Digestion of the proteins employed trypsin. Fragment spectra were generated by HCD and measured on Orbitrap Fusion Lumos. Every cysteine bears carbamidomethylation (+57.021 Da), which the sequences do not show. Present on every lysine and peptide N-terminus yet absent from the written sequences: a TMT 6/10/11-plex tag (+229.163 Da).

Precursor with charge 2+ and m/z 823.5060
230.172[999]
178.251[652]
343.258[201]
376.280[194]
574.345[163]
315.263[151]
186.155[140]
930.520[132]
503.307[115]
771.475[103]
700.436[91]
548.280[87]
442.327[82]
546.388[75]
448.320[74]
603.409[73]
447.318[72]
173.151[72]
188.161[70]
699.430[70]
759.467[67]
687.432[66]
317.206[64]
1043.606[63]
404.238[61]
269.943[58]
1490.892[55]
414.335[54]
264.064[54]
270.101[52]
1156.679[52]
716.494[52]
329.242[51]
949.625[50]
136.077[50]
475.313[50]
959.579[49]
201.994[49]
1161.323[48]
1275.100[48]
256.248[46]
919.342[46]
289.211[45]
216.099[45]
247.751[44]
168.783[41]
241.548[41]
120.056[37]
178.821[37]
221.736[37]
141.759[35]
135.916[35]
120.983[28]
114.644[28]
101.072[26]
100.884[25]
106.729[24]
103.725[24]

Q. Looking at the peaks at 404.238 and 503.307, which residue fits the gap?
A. They sit 99.069 apart, and that matches valine (V) (residue mass 99.068).

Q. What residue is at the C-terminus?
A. K, that is, lysine.

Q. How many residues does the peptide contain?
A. 11 amino acid residues.

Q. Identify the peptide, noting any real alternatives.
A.
1) SSVALNELINK | 99%

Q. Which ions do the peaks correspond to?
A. 230.172: tag ion, 376.280: y1+, 574.345: b4+, 930.520: b7+, 503.307: b3+, 603.409: y3+, 687.432: b5+, 317.206: b1+, 1043.606: b8+, 404.238: b2+, 716.494: y4+, 475.313: a3+, 959.579: y6+, 289.211: a1+

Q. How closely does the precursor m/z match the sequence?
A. The error is +9.6 ppm relative to the theoretical m/z of 823.4981.

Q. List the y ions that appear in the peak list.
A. y1, y3, y4 and y6.

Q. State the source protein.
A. Arsenate reductase and related (Dhaf_2937, B8FYN7), residues 48 to 58.